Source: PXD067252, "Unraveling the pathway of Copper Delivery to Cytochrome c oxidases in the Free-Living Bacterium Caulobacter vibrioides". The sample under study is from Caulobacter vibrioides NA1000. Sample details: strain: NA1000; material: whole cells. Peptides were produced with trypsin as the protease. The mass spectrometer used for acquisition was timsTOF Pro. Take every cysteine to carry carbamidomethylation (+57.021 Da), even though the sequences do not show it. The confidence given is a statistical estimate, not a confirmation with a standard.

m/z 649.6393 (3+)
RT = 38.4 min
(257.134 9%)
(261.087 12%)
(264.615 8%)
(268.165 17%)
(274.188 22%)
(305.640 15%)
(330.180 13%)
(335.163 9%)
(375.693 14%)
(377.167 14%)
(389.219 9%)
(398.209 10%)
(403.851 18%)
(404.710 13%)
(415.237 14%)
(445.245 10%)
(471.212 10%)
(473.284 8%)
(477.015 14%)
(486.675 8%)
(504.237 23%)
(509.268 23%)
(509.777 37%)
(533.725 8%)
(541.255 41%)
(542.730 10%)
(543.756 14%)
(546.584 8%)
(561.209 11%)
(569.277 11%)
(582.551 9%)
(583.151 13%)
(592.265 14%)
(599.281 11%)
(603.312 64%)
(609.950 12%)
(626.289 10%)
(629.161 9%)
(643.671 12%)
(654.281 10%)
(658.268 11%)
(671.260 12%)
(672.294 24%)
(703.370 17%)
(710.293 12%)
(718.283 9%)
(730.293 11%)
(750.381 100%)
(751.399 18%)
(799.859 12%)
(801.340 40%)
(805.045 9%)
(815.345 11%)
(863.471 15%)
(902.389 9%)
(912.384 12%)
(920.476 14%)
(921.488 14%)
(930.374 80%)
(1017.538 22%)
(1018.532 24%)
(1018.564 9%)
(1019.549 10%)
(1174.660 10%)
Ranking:
1. GGHFAAMEEPGLFVDDVR | confident, 99%
Modified residues: none; Elemental formula: C86H127N23O27S; Cleavages seen: 11 of 17; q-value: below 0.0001; Protein match: Epoxide hydrolase (CCNA_03188, A0A0H3CE67); Position in protein: 356-373; Protein's organism: Caulobacter vibrioides; Precursor neutral mass: 1945.896 Da; Order taken from the database: G1-A6, V17-R18
Peaks accounted for:
274.19  y2
389.22  y3
504.24  y4
603.31  y5
750.38  y6
375.69  y6++
863.47  y7
920.48  y8
1017.54  y9
509.27  y9++
541.26  b6
672.29  b7
801.34  b8
930.37  b9
542.73  b11++
599.28  b12++
654.28  b7-H2O
912.38  b9-H2O
533.73  b11-H2O++
902.39  a9
268.17  internal PGL
415.24  internal PGLF
921.49  y8 13C